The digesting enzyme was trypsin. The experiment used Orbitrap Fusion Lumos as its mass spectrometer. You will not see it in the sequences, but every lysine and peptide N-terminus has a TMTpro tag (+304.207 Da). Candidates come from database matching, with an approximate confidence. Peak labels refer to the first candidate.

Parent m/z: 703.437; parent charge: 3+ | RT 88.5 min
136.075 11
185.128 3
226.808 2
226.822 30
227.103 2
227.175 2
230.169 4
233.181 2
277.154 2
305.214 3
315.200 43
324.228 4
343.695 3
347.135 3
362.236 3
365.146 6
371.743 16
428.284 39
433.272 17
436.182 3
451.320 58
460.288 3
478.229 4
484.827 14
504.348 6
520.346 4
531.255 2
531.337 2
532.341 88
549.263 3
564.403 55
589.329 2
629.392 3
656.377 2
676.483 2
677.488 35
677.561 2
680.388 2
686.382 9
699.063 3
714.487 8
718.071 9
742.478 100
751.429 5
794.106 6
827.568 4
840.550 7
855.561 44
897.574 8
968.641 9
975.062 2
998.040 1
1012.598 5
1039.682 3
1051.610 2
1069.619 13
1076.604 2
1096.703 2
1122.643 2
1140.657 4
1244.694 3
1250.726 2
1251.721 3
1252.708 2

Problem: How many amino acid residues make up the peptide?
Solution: Residue count: 15.

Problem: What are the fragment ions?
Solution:
451.320 → y1
564.403 → y2
677.488 → y3
840.550 → y4
897.574 → y5
1012.598 → y6
1069.619 → y7
1140.657 → y8
362.236 → b1
433.272 → b2
532.341 → b3
629.392 → b4
742.478 → b5
855.561 → b6
968.641 → b7
1039.682 → b8
1096.703 → b9
1251.721 → b11-NH3
504.348 → a3
714.487 → a5
827.568 → a6
185.128 → internal-LA
227.175 → internal-II
277.154 → internal-YL
324.228 → internal-PII
136.075 → immonium Y
305.214 → intact tag

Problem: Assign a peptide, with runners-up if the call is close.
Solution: {"GAVPIILAGN[+0.9840]GYLLK": 0.99}